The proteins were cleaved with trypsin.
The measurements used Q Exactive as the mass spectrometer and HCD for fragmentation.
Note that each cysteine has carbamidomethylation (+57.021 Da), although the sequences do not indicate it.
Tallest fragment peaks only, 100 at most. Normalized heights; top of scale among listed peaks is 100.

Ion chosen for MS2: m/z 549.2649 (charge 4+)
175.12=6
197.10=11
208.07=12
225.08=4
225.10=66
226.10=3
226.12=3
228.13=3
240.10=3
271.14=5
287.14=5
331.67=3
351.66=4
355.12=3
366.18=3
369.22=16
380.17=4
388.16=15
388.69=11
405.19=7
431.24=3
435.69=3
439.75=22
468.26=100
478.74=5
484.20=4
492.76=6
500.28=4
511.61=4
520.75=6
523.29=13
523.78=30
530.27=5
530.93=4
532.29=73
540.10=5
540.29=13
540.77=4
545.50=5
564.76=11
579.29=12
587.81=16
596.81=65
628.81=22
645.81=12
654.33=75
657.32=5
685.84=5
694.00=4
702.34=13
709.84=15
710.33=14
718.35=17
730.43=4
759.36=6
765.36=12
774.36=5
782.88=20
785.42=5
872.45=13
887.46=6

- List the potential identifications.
  SHYK(+114.04)EQDEQGPQQRPPR - very strong, 99%

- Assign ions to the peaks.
  468.26 (y8++), 654.33 (y11++), 532.29 (y9++), 225.10 (b2+), 596.81 (y10++), 523.78 (y9-NH3++), 439.75 (y7++), 782.88 (y13++), 718.35 (y12++), 587.81 (y10-H2O++), 369.22 (y3+), 388.16 (b3+), 709.84 (y12-NH3++), 645.81 (y11-NH3++), 197.10 (a2+), 175.12 (y1+), 657.32 (y15+++), 774.36 (y13-NH3++), 380.17 (b5++), 435.69 (b6-NH3++), 431.24 (y7-NH3++), 226.12 (int. PQ), 226.10 (b2+ isotope)